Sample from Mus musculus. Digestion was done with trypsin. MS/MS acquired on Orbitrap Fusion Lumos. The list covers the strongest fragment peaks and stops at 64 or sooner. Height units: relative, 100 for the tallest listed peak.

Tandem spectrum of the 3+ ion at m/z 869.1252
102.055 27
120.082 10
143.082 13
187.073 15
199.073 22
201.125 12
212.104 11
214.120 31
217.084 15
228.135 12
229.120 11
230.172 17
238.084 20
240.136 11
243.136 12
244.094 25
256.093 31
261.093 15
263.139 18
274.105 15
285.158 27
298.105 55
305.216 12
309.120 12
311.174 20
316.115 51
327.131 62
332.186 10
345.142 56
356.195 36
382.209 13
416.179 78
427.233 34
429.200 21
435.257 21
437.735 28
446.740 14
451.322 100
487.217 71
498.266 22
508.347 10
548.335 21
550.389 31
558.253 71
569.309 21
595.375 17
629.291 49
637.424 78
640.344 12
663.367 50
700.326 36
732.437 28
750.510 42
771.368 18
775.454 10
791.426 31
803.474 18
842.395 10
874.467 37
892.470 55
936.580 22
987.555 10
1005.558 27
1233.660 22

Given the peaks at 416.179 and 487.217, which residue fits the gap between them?
Here the gap is 71.038, a match for alanine (A) with its residue mass of 71.037.

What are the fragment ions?
143.082 → AA internal
187.073 → b2
201.125 → LS internal
214.120 → AAA internal
256.093 → b3-18
274.105 → b3
285.158 → AAAA internal
305.216 → whole tag
327.131 → b4-18
345.142 → b4
416.179 → b5
451.322 → y1
487.217 → b6
550.389 → y2
558.253 → b7
629.291 → b8
637.424 → y3
700.326 → b9
750.510 → y4
771.368 → b10
842.395 → b11
936.580 → y5

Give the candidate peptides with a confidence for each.
  [Acetyl]-GSSAAAAAAAAAAAAAADSAQWLSVK[TMTpro] (prob. 0.99)

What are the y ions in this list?
y1, y2, y3, y4 and y5.

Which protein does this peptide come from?
HECT domain E3 ubiquitin protein ligase 4 (Hectd4, E9Q2E4), residues 2 to 27.